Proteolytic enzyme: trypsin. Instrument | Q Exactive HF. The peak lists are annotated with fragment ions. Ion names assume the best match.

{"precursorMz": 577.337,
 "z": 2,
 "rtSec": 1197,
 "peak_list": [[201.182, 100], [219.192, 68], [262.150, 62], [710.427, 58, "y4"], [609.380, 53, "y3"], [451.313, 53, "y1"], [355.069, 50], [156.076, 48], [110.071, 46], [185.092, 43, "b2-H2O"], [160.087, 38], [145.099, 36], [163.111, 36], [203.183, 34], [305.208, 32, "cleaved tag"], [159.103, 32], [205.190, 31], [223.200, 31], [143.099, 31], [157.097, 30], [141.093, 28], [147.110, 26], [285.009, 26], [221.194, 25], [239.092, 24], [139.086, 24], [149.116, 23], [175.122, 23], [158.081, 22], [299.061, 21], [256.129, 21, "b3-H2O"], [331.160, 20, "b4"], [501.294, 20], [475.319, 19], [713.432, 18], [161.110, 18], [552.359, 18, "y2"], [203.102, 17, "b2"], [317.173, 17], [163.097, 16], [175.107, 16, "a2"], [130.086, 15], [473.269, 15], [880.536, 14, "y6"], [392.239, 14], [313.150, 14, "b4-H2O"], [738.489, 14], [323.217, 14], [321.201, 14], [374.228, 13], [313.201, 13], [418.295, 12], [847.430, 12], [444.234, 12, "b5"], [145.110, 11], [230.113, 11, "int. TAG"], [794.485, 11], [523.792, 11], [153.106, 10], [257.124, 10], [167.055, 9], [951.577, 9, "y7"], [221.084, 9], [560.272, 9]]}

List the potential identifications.
TTAGLTGTK(+304.21)
Confidence: near certain, 99%
Next best: -